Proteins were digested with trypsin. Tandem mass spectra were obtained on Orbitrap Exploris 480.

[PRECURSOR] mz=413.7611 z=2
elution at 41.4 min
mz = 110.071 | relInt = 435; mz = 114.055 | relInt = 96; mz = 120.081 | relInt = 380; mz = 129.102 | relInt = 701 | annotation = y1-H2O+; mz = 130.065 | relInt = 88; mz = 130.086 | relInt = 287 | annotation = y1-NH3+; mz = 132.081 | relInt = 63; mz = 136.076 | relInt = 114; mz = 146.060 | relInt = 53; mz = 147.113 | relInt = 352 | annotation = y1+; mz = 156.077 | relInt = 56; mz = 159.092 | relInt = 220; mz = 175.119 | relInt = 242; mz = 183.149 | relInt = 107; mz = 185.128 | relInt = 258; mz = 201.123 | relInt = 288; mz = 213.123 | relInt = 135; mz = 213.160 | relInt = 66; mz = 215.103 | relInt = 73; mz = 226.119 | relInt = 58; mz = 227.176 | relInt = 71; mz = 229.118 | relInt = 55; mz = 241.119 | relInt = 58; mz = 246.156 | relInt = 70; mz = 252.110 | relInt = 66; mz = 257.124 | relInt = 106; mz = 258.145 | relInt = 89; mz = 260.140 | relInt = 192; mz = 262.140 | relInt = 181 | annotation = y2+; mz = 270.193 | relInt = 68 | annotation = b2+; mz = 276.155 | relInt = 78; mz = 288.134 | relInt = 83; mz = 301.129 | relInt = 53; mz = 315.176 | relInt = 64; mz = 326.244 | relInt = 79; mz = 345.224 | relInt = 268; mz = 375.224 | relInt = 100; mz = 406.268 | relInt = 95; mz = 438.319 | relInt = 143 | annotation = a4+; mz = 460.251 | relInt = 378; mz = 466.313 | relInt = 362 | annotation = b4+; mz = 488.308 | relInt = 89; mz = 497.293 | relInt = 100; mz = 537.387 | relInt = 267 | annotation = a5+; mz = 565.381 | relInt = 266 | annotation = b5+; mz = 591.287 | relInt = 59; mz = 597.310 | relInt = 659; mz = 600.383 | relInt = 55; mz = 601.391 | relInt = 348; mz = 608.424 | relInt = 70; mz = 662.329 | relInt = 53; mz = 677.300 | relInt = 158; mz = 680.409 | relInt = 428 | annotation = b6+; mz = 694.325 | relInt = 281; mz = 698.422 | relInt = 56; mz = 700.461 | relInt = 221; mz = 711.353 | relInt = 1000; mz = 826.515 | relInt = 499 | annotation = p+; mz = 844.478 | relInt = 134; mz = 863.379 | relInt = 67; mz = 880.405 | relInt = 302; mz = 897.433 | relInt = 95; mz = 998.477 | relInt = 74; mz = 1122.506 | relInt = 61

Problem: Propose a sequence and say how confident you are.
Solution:
- RLPVVDK | 0.90

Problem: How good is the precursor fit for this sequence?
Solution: Theory gives m/z 413.7609; the error is then +0.5 ppm.